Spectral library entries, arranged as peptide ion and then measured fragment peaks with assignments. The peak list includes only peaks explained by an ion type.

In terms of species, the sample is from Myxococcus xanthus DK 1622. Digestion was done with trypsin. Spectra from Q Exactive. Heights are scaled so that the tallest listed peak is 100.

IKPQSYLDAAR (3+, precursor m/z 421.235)
-----
Masse 88.040, Int. 4 (imm. D);
Masse 101.071, Int. 8 (imm. Q);
Masse 112.087, Int. 7 (imm. R-NH3);
Masse 136.076, Int. 80 (imm. Y);
Masse 157.109, Int. 4 (y1-H2O);
Masse 158.093, Int. 18 (y1-NH3);
Masse 175.119, Int. 67 (y1);
Masse 229.131, Int. 5 (y2-NH3);
Masse 242.186, Int. 5 (b2);
Masse 246.156, Int. 15 (y2);
Masse 258.108, Int. 4 (int(DAA));
Masse 295.140, Int. 7 (int(PQS-H2O));
Masse 300.165, Int. 5 (y3-NH3);
Masse 313.150, Int. 18 (int(PQS));
Masse 317.193, Int. 64 (y3);
Masse 415.196, Int. 4 (y4-NH3);
Masse 432.220, Int. 100 (y4);
Masse 476.214, Int. 6 (int(PQSY));
Masse 502.241, Int. 5 (y9-NH3++);
Masse 510.761, Int. 7 (y9++);
Masse 545.305, Int. 47 (y5);
Masse 554.328, Int. 4 (b5);
Masse 574.804, Int. 10 (y10++);
Masse 700.370, Int. 4 (b6-NH3);
Masse 708.368, Int. 8 (y6);
Masse 717.394, Int. 8 (b6);
Masse 795.399, Int. 18 (y7);
Masse 906.429, Int. 4 (y8-NH3);
Masse 923.461, Int. 4 (y8)
-----
Assignment confidence: near certain, 99%

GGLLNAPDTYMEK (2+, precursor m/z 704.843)
-----
Masse 104.054, Int. 2 (imm. M);
Masse 129.102, Int. 5 (y1-H2O);
Masse 130.086, Int. 4 (y1-NH3);
Masse 136.076, Int. 3 (imm. Y);
Masse 147.113, Int. 9 (y1);
Masse 158.092, Int. 3 (int(NA-CO));
Masse 186.087, Int. 5 (int(NA));
Masse 199.181, Int. 6 (int(LL-CO));
Masse 200.139, Int. 14 (a3);
Masse 213.087, Int. 3 (int(PD));
Masse 227.176, Int. 3 (int(LL));
Masse 228.134, Int. 100 (b3);
Masse 258.145, Int. 6 (y2-H2O);
Masse 261.091, Int. 1 (int(ME));
Masse 265.119, Int. 2 (int(TY));
Masse 276.155, Int. 7 (y2);
Masse 296.125, Int. 4 (int(PDT-H2O));
Masse 299.171, Int. 8 (int(LNA));
Masse 313.223, Int. 11 (a4);
Masse 314.135, Int. 8 (int(PDT));
Masse 341.218, Int. 9 (b4);
Masse 407.194, Int. 15 (y3);
Masse 412.255, Int. 1 (int(LLNA));
Masse 438.235, Int. 13 (b5-NH3);
Masse 442.196, Int. 4 (y7++);
Masse 455.261, Int. 2 (b5);
Masse 477.199, Int. 7 (int(PDTY));
Masse 498.302, Int. 3 (a6);
Masse 509.272, Int. 6 (b6-NH3);
Masse 526.297, Int. 9 (b6);
Masse 570.261, Int. 9 (y4);
Masse 608.238, Int. 4 (int(PDTYM));
Masse 671.307, Int. 19 (y5);
Masse 737.281, Int. 7 (int(PDTYME));
Masse 786.332, Int. 6 (y6);
Masse 865.374, Int. 4 (y7-H2O);
Masse 883.386, Int. 83 (y7);
Masse 936.409, Int. 2 (y8-H2O);
Masse 954.422, Int. 32 (y8);
Masse 1051.441, Int. 8 (y9-NH3);
Masse 1068.464, Int. 42 (y9);
Masse 1164.524, Int. 2 (y10-NH3);
Masse 1181.551, Int. 7 (y10)
-----
Assignment confidence: near certain, 99%

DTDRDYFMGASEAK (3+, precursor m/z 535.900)
-----
Masse 120.081, Int. 100 (imm. F);
Masse 129.066, Int. 8 (int(GA));
Masse 129.102, Int. 27 (y1-H2O);
Masse 130.087, Int. 8 (y1-NH3);
Masse 136.076, Int. 30 (imm. Y);
Masse 147.113, Int. 15 (y1);
Masse 189.087, Int. 10 (a2);
Masse 199.072, Int. 5 (b2-H2O);
Masse 200.139, Int. 5 (y2-H2O);
Masse 201.124, Int. 6 (y2-NH3);
Masse 216.098, Int. 5 (int(GAS));
Masse 217.082, Int. 11 (b2);
Masse 218.150, Int. 32 (y2);
Masse 270.107, Int. 3 (int(ASE-H2O));
Masse 288.118, Int. 8 (int(ASE));
Masse 329.183, Int. 7 (y3-H2O);
Masse 345.140, Int. 5 (int(GASE));
Masse 347.193, Int. 4 (y3);
Masse 434.228, Int. 17 (y4);
Masse 488.211, Int. 5 (b4);
Masse 505.261, Int. 9 (y5);
Masse 562.283, Int. 83 (y6);
Masse 603.236, Int. 27 (b5);
Masse 693.323, Int. 29 (y7);
Masse 738.304, Int. 16 (a6);
Masse 766.299, Int. 47 (b6);
Masse 840.396, Int. 4 (y8);
Masse 885.374, Int. 28 (a7);
Masse 913.368, Int. 49 (b7)
-----
Assignment confidence: near certain, 99%

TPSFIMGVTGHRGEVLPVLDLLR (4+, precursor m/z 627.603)
-----
Masse 175.119, Int. 28 (y1);
Masse 185.165, Int. 18 (int(VL-CO));
Masse 197.128, Int. 22 (int(PV));
Masse 199.108, Int. 26 (b2);
Masse 201.123, Int. 8 (int(VT));
Masse 211.145, Int. 4 (int(LP));
Masse 213.159, Int. 5 (int(VL));
Masse 235.109, Int. 6 (int(SF));
Masse 288.203, Int. 4 (y2);
Masse 332.162, Int. 4 (int(PSF));
Masse 401.288, Int. 35 (y3);
Masse 405.214, Int. 5 (a4);
Masse 413.264, Int. 31 (y7++);
Masse 425.240, Int. 5 (int(PVLD));
Masse 433.209, Int. 7 (b4);
Masse 490.911, Int. 4 (b14+++);
Masse 491.250, Int. 5 (b14+++ 13C);
Masse 516.314, Int. 47 (y4);
Masse 528.280, Int. 6 (b5-H2O);
Masse 546.291, Int. 7 (b5);
Masse 629.399, Int. 96 (y5);
Masse 728.469, Int. 40 (y6);
Masse 735.865, Int. 34 (b14++);
Masse 785.395, Int. 43 (b15++);
Masse 787.467, Int. 6 (y14++);
Masse 825.521, Int. 100 (y7);
Masse 837.991, Int. 6 (y15++);
Masse 838.486, Int. 8 (y15++ 13C);
Masse 841.942, Int. 35 (b16++);
Masse 981.553, Int. 5 (y18++)
-----
Assignment confidence: near certain, 99%

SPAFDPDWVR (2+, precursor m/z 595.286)
-----
Masse 120.081, Int. 9 (imm. F);
Masse 141.102, Int. 12 (int(PA-CO));
Masse 157.097, Int. 44 (a2);
Masse 159.091, Int. 2 (imm. W);
Masse 169.097, Int. 19 (int(PA));
Masse 175.119, Int. 15 (y1);
Masse 185.092, Int. 50 (b2);
Masse 191.118, Int. 6 (int(AF-CO));
Masse 213.087, Int. 2 (int(DP));
Masse 219.113, Int. 3 (int(AF));
Masse 228.134, Int. 2 (a3);
Masse 238.119, Int. 9 (b3-H2O);
Masse 256.129, Int. 37 (b3);
Masse 263.103, Int. 2 (int(FD));
Masse 316.165, Int. 3 (int(PAF));
Masse 336.676, Int. 2 (y5++);
Masse 375.201, Int. 5 (a4);
Masse 399.167, Int. 3 (int(PDW));
Masse 403.199, Int. 3 (b4);
Masse 431.192, Int. 9 (int(PAFD));
Masse 460.267, Int. 25 (y3);
Masse 518.227, Int. 4 (b5);
Masse 551.769, Int. 5 (y9++);
Masse 575.296, Int. 2 (y4);
Masse 655.321, Int. 3 (y5-NH3);
Masse 672.346, Int. 100 (y5);
Masse 787.367, Int. 13 (y6);
Masse 934.441, Int. 19 (y7);
Masse 1005.478, Int. 23 (y8)
-----
Assignment confidence: near certain, 99%

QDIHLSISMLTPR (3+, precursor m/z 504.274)
-----
Masse 110.072, Int. 100 (imm. H);
Masse 112.087, Int. 5 (imm. R-NH3);
Masse 158.094, Int. 13 (y1-NH3);
Masse 173.128, Int. 19 (int(LS-CO));
Masse 175.119, Int. 81 (y1);
Masse 187.144, Int. 5 (int(LT-CO));
Masse 191.084, Int. 20 (int(SM-CO));
Masse 201.123, Int. 20 (int(LS));
Masse 215.138, Int. 6 (int(LT));
Masse 217.137, Int. 18 (int(ML-CO));
Masse 219.079, Int. 13 (int(SM));
Masse 223.155, Int. 6 (int(IH-CO));
Masse 238.617, Int. 5 (b4-H2O++);
Masse 244.092, Int. 5 (b2);
Masse 245.130, Int. 5 (int(ML));
Masse 251.150, Int. 20 (int(IH));
Masse 255.146, Int. 31 (y2-NH3);
Masse 272.172, Int. 49 (y2);
Masse 338.674, Int. 39 (b6-H2O++);
Masse 339.169, Int. 13 (b3-H2O);
Masse 366.177, Int. 5 (int(DIH));
Masse 373.220, Int. 57 (y3);
Masse 439.228, Int. 7 (b8-NH3++);
Masse 468.293, Int. 14 (y4-H2O);
Masse 476.225, Int. 18 (b4-H2O);
Masse 477.210, Int. 43 (b4-NH3);
Masse 486.305, Int. 99 (y4);
Masse 494.235, Int. 17 (b4);
Masse 590.293, Int. 28 (b5-NH3);
Masse 607.324, Int. 7 (b5);
Masse 617.344, Int. 48 (y5);
Masse 660.331, Int. 6 (b12-NH3++);
Masse 676.338, Int. 15 (b6-H2O);
Masse 677.327, Int. 23 (b6-NH3);
Masse 686.363, Int. 15 (y6-H2O);
Masse 694.349, Int. 14 (b6);
Masse 704.376, Int. 78 (y6);
Masse 817.454, Int. 17 (y7);
Masse 876.459, Int. 7 (b8-H2O);
Masse 877.440, Int. 6 (b8-NH3);
Masse 894.477, Int. 6 (b8);
Masse 904.487, Int. 17 (y8)
-----
Assignment confidence: near certain, 99%